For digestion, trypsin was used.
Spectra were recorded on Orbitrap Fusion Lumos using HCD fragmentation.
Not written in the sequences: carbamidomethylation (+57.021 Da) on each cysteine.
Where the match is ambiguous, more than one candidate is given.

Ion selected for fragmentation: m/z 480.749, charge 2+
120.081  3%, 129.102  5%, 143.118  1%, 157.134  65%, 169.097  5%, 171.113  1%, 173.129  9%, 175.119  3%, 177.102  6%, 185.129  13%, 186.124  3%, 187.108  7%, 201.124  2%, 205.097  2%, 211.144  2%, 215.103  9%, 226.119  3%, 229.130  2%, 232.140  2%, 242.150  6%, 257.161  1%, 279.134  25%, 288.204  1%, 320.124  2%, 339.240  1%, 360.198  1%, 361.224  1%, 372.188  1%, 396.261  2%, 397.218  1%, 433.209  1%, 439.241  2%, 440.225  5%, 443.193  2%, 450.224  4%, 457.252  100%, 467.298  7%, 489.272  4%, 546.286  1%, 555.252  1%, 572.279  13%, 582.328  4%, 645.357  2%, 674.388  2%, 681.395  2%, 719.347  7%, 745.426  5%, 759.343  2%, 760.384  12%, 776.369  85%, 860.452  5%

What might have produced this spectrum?
AIGFDPQGR
Estimated confidence: 99%

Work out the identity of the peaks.
| m/z | ion |
|---|---|
| 120.081 | imm. F |
| 143.118 | int. IG-28 |
| 157.134 | a2 |
| 171.113 | int. IG |
| 175.119 | y1 |
| 177.102 | int. GF-28 |
| 185.129 | b2 |
| 205.097 | int. GF |
| 226.119 | int. PQ |
| 229.130 | y4(2+) |
| 232.140 | y2 |
| 242.150 | b3 |
| 320.124 | int. GFD |
| 360.198 | y3 |
| 433.209 | int. IGFD |
| 439.241 | y4-18 |
| 440.225 | y4-17 |
| 457.252 | y4 |
| 555.252 | y5-17 |
| 572.279 | y5 |
| 719.347 | y6 |
| 759.343 | y7-17 |
| 776.369 | y7 |

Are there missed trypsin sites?
No missed cleavages.

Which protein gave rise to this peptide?
Polyribonucleotide nucleotidyltransferase (pnp, Q2RJL9), residues 698 to 706 (other genes whose proteins hold it: 1).

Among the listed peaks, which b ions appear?
b2 and b3.

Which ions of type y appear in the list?
y1, y2, y3, y4, y5, y6 and y7.